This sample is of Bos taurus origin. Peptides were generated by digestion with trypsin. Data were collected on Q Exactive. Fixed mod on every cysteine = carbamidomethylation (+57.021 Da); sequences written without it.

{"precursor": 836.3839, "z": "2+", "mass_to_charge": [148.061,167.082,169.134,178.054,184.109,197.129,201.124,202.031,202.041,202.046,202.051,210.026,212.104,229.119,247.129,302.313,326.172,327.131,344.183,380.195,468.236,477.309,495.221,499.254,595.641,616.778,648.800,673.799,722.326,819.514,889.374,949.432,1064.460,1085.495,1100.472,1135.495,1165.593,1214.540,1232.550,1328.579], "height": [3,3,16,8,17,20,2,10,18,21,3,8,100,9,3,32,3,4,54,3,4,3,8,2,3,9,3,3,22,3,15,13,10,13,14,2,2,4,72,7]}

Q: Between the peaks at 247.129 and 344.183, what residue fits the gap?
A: They sit 97.054 apart, and that matches proline (P) (residue mass 97.053).

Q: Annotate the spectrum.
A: 148.061 = y1 | 247.129 = y2 | 344.183 = y3 | 949.432 = y8 | 1064.460 = y9 | 1135.495 = y10 | 1232.550 = y11 | 616.778 = y11(2+) | 673.799 = y12(2+) | 722.326 = y13(2+) | 229.119 = b2 | 326.172 = b3 | 1328.579 = b12 | 1214.540 = y11-18 | 201.124 = a2 | 327.131 = internal-DPN | 380.195 = internal-PNPA | 495.221 = internal-PNPAD | 499.254 = internal-PADSK

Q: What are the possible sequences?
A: IDPNPADSKECTPVE
Match confidence: 99%

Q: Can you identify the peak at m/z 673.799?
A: The ion at m/z 673.799 is y12(2+), corresponding to the last 12 residues (NPADSKECTPVE), charge 2+.

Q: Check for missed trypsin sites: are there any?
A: 1 skipped, after K9.

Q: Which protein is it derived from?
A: TIP41-like protein (TIPRL, A0A3Q1MI24), residues 258 to 272.